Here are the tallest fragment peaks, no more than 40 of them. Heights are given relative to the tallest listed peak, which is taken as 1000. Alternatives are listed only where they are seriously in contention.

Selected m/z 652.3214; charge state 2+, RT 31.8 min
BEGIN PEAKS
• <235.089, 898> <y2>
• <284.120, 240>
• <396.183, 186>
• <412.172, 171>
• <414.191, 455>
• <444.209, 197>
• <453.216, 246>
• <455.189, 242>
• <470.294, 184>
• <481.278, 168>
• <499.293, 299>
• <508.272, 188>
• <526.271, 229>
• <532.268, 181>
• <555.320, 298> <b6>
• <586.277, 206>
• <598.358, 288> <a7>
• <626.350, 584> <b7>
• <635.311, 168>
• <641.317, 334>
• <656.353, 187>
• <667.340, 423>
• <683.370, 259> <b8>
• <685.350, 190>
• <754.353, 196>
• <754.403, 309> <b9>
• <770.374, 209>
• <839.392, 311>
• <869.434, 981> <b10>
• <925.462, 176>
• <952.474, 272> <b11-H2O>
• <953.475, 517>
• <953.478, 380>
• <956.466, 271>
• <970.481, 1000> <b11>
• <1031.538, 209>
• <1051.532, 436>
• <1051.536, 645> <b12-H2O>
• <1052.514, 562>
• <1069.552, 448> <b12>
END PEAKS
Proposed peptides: {"VLGDLGAGADTVSE": 0.99}
Chemical formula: C54H90N14O23 | Precursor error: -1.6 ppm | Intensity explained: 44% | Backbone bonds with an ion: 7 of 13 | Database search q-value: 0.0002 | Taxon: Caulobacter vibrioides | Observed mass: 1302.628 Da | Residues the ladder does not order: V1-G6, S13-E14

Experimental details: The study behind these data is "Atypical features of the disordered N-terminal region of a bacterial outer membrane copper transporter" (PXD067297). The sample is from Caulobacter vibrioides NA1000. Caulobacter vibrioides strains with mutated or truncated PcoB (outer membrane copper transporter) and PcoA were compared by proteomics of periplasmic/outer membrane fractions. The study asks how the PcoB N-terminal domain affects PcoA and PcoB abundance and stability. Periplasmic/OM extraction with Zwittergent, FASP digestion with trypsin or trypsin/Glu-C, nanoElute C18 column, timsTOF Pro PASEF, Mascot search. Sample conditions: strain: NA1000; medium: PYE. The proteins had been digested by trypsin. The mass spectrometer was timsTOF Pro.